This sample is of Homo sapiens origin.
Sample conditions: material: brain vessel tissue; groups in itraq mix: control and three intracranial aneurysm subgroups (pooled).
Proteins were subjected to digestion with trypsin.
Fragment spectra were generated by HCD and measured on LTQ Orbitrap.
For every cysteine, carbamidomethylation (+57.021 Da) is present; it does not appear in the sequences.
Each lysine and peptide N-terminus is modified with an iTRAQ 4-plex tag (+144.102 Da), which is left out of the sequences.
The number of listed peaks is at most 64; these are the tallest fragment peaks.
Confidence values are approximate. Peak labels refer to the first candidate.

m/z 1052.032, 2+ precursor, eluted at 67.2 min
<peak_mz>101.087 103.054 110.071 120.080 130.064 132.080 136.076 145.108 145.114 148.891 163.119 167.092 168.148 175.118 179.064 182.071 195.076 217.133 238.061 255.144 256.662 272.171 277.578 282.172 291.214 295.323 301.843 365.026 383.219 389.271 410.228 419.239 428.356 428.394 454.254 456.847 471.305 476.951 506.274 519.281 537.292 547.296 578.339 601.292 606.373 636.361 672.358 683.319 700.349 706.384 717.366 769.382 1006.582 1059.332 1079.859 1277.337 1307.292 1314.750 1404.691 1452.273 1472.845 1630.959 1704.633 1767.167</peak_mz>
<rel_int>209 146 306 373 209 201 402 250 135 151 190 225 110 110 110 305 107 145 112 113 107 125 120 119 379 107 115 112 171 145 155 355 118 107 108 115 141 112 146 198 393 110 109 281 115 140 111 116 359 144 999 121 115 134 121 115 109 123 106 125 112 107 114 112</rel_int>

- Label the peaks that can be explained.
  110.071 Imm-H; 120.080 Imm-F; 145.108 intact tag; 175.118 y1; 282.172 b1; 383.219 b2; 419.239 y3; 454.254 b3; 506.274 y4; 537.292 y10^2+; 601.292 b4; 636.361 b5-CH4SO; 700.349 b5; 717.366 y6; 769.382 b6-H2O

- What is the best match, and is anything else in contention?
  HTAM(+15.99)VSWGGVSIPNSPFR 0.99

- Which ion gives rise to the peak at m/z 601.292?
  m/z 601.292 is labelled b4, which refers to the first 4 residues (HTAM), charge 1+.

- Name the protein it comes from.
  Filamin-A (FLNA, P21333), residues 743 to 760.

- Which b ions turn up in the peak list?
  b1, b2, b3, b4 and b5.

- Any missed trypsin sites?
  No missed cleavages.